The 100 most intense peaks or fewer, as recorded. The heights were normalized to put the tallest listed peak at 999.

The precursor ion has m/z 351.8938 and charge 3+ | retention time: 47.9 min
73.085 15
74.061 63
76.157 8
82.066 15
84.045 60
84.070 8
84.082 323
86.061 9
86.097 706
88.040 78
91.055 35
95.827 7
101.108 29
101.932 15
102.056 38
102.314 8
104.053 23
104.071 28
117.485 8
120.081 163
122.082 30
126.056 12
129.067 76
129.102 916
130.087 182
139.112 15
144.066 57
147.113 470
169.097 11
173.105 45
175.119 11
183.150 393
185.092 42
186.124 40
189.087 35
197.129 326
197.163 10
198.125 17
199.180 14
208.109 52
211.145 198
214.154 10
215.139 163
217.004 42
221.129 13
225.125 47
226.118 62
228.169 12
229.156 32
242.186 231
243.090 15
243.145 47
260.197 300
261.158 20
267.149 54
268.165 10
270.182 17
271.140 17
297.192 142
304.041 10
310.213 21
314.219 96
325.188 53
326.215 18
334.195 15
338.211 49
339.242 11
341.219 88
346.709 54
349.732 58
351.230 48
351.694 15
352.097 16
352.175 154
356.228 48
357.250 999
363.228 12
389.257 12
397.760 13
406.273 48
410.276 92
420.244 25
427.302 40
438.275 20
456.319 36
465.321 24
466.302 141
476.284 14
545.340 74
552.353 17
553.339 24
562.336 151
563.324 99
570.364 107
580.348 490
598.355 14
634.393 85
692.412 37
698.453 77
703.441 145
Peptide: EIIKNVPLK - almost certain
Modified residues: none
Monoisotopic mass: 1052.6594 Da
Matched intensity: 72%
Bond coverage: 7 of 8
Neutral mass: 1052.660 Da
Order taken from the database: E1-I2
Peaks accounted for:
| m/z | ion |
|---|---|
| 74.061 | y1^2 |
| 84.045 | imm(E-H2O) |
| 84.082 | imm(K-NH3) |
| 86.097 | imm(L/I) |
| 101.108 | imm(K) |
| 102.056 | a1 |
| 129.102 | y1-H2O |
| 130.087 | y1-NH3 |
| 147.113 | y1 |
| 183.150 | int. PL-CO |
| 197.129 | int. VP |
| 211.145 | int. PL |
| 215.139 | a2 |
| 225.125 | b2-H2O |
| 242.186 | y2-H2O |
| 243.145 | int. KN |
| 260.197 | y2 |
| 310.213 | int. VPL |
| 338.211 | b3-H2O |
| 339.242 | y3-H2O |
| 341.219 | y6-NH3^2 |
| 349.732 | y6^2 |
| 356.228 | int. IKN |
| 357.250 | y3 |
| 397.760 | y7-NH3^2 |
| 406.273 | y7^2 |
| 456.319 | y4 |
| 466.302 | b4-H2O |
| 553.339 | y5-NH3 |
| 570.364 | y5 |
| 580.348 | b5-H2O |
| 598.355 | b5 |
| 698.453 | y6 |

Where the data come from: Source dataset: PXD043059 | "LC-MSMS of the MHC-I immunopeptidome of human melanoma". Organism(s): Homo sapiens. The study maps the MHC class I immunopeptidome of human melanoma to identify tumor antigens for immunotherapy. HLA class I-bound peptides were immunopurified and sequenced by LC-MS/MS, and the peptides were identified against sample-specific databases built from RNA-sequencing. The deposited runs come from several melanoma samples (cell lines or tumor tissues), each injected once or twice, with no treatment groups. Sample conditions: extract: MHC class I immunoprecipitated peptides. Measurement was carried out with no protease digestion. MS/MS acquired on orbitrap.